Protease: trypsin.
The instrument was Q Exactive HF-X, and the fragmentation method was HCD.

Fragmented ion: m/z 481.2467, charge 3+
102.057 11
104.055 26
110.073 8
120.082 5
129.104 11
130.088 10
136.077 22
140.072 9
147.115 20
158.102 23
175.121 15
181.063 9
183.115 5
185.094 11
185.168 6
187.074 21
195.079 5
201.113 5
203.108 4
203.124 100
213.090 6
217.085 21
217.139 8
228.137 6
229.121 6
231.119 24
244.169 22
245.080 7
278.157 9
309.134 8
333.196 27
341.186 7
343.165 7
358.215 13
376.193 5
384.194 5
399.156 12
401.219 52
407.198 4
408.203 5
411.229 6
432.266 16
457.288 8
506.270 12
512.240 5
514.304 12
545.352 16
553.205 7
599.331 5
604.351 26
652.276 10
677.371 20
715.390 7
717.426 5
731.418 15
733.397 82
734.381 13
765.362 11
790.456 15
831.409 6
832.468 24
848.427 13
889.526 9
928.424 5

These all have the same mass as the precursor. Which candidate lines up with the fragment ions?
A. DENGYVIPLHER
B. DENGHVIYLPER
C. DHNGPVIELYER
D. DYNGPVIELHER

Answer: B

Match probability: 99%
Assignments:
E immonium	102.06
H immonium	110.07
Y immonium	136.08
y1	175.12
y3++	201.11
a2	217.09
b2	245.08
int. NGH	309.13
y3-NH3	384.19
y3	401.22
int. NGHV	408.20
y4	514.30
b5	553.21
y10++	599.33
b6	652.28
y5	677.37
b7	765.36
y6	790.46
y7	889.53
b8	928.42
Looks chimeric with: LNDIVEMK [z=2] - y1 147.12, b2 228.14, y2 278.16, b3 343.17, y3 407.20, y4 506.27, y6 734.38, y7 848.43